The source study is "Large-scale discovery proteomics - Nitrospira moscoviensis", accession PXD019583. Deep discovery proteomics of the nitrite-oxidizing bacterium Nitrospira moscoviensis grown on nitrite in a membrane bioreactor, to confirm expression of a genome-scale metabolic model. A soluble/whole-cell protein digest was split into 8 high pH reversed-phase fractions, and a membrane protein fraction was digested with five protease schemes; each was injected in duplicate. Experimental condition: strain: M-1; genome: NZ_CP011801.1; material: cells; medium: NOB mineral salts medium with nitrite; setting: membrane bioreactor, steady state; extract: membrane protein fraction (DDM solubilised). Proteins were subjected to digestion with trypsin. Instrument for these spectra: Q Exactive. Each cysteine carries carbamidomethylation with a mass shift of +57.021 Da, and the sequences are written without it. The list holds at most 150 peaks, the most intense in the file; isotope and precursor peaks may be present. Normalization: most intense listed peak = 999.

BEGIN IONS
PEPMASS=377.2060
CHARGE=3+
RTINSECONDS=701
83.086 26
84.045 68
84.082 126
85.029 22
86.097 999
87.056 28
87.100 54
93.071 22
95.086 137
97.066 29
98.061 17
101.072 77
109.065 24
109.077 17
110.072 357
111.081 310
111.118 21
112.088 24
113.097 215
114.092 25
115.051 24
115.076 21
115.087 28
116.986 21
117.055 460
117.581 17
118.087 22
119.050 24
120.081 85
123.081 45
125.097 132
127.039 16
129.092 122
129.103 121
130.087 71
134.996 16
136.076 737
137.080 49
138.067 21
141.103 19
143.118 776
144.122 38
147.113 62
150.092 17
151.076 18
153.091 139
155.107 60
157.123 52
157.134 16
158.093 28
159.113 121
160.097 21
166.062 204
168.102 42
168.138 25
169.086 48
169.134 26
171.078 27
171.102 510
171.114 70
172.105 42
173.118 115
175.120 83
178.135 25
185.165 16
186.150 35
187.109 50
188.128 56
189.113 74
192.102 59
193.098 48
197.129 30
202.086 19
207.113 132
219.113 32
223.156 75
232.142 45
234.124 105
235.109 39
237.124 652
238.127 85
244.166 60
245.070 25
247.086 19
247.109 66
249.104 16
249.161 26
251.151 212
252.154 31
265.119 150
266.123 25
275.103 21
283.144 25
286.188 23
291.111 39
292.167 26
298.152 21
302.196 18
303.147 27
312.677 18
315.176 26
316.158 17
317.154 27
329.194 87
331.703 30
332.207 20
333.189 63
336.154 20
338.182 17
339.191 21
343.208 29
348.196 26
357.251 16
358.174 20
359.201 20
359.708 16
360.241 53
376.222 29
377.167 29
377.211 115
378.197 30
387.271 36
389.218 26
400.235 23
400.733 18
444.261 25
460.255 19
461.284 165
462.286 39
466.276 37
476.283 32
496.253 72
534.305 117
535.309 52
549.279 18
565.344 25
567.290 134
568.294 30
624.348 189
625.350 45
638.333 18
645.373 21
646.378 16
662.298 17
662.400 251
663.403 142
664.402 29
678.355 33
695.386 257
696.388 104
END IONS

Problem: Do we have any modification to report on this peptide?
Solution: No modification to report.

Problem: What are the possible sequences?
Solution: GLTYAYTGRK, confident, 99%

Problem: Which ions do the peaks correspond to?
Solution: {"147.113": "y1+", "461.284": "y4+", "624.348": "y5+", "312.677": "y5++", "695.386": "y6+", "348.196": "y6++", "171.114": "b2+", "129.103": "y1-H2O+", "130.087": "y1-NH3+", "286.188": "y2-NH3+", "343.208": "y3-NH3+", "444.261": "y4-NH3+", "678.355": "y6-NH3+", "339.191": "y6-H2O++", "143.118": "a2+", "244.166": "a3+", "315.176": "internal TGR", "336.154": "internal TYA", "84.082": "imm K-NH3", "86.097": "imm L/I", "112.088": "imm R-NH3", "136.076": "imm Y", "87.100": "imm L/I M+1", "137.080": "imm Y M+1", "144.122": "a2+ M+1", "462.286": "y4+ M+1", "625.350": "y5+ M+1", "696.388": "y6+ M+1"}